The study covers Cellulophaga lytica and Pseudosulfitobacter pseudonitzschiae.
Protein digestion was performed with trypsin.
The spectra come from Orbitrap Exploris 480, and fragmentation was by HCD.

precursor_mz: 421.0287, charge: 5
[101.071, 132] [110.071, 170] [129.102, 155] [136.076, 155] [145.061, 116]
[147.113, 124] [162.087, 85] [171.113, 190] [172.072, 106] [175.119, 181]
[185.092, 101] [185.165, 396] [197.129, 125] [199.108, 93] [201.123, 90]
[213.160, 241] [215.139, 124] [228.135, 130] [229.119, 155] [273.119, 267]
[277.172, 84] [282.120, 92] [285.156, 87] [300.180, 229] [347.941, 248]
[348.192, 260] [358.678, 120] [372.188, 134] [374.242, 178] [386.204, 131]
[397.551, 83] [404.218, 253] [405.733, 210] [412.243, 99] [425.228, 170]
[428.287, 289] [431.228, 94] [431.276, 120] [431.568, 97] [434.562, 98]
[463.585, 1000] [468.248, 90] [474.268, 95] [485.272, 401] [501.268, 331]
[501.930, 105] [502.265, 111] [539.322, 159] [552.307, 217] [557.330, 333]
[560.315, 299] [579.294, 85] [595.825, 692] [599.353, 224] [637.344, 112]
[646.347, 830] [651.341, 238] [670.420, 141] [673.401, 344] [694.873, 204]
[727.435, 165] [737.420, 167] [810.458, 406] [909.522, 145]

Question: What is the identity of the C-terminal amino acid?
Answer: Arginine (R).

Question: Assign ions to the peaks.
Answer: Q immonium at 101.071; H immonium at 110.071; int. SG at 145.061; int. PT-CO at 171.113; y1 at 175.119; a2 at 185.165; int. PT at 199.108; int. LS at 201.123; b2 at 213.160; int. ID at 229.119; int. SGQ at 273.119; int. SGH at 282.120; int. LSGQ at 386.204; y11+++ at 397.551; y7++ at 405.733; y4 at 431.276; y13+++ at 463.585; b5-NH3 at 468.248; b5 at 485.272; y14+++ at 501.930; y14+++ 13C at 502.265; y10++ at 552.307; y5 at 560.315; y11++ at 595.825; y12-H2O++ at 637.344; y6 at 673.401; y13++ at 694.873; y7 at 810.458; y8 at 909.522

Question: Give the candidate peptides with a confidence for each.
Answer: VLSGQIDPTSGHVHLEAGKR
P(correct): 99%
Further peaks fit a co-eluting peptide: NGLEPLAK (2+), giving y1 at 147.113; b2 at 172.072; b3 at 285.156; y4 at 428.287; y5 at 557.330; y7 at 727.435